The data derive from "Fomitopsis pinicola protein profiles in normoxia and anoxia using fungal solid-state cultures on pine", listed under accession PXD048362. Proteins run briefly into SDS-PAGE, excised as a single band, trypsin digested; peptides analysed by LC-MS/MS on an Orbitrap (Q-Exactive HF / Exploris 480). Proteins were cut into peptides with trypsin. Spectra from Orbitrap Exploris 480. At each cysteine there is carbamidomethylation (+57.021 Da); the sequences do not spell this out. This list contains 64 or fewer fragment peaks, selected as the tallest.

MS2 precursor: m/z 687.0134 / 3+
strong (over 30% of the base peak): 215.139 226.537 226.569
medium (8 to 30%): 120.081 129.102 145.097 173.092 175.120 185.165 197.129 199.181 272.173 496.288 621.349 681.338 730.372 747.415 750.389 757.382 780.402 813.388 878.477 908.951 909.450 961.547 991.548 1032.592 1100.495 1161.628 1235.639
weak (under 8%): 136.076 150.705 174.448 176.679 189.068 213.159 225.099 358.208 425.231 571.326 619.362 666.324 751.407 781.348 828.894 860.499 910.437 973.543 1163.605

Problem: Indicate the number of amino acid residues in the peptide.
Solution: The peptide is 17 residues long.

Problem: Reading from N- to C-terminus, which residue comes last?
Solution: The residue is arginine (R).

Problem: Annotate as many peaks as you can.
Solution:
215.139 → a2+
909.450 → y15++ 13C
750.389 → y5+
908.951 → y15++
878.477 → y6+
730.372 → y11++
621.349 → y4+
175.120 → y1+
1235.639 → y9+
496.288 → y7++
120.081 → Imm-F
681.338 → prec-NH3+++

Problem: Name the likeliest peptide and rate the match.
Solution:
1) EIGSNVSHEDIKEFLWR	99%
Likely interfering peptide: IVEATLQYAIPR, charge 2, m/z 687.39; its peaks: b2+ 213.159, y2+ 272.173, y6+ 747.415, y7+ 860.499, y8+ 961.547, y10+ 1161.628